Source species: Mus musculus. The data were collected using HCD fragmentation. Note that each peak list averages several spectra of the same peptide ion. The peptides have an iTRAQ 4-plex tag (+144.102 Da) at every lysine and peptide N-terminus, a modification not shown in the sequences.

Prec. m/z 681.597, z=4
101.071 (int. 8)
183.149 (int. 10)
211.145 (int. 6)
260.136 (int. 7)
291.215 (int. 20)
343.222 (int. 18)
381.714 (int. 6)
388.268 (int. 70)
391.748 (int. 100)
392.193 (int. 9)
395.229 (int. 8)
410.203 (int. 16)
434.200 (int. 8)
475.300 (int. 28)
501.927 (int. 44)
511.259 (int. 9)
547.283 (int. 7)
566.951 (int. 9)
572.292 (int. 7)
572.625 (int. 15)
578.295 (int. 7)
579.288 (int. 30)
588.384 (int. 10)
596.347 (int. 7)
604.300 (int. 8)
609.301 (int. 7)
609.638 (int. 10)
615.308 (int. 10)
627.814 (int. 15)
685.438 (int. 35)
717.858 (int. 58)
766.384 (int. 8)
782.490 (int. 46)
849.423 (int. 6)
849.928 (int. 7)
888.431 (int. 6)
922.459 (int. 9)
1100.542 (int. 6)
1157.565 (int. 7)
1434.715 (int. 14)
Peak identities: y1 (291.215), y2 (388.268), y3 (475.300), y4 (588.384), y5 (685.438), y5(2+) (343.222), y6 (782.490), y6(2+) (391.748), y10(2+) (596.347), b1 (260.136), b3 (434.200), b4 (547.283), b5 (604.300), b10 (1100.542), b11 (1157.565), b11(2+) (579.288), b12(2+) (627.814), b14-H3PO4 (1434.715), b14-H3PO4(2+) (717.858), b15-H3PO4(2+) (766.384), b18-H3PO4(2+) (922.459), int PL-CO (183.149), int PL (211.145), int PPLS (395.229), int PPSQ (410.203), Q immonium (101.071)
Likeliest peptide: DSSLGPGRGEGPPT[Phospho]PPSQPPLSPK
Match probability: 99%
Next best: none
Elemental formula: C110[13C]6H188N31[15N]2O40P | Theoretical neutral mass: 2722.3571 Da | Matched intensity: 79% | Cleavages seen: 14 of 23 | Protein: Phosphatidylinositol 3,4,5-trisphosphate 5-phosphatase 1 (Inpp5d, Q9ES52) | Species: Mus musculus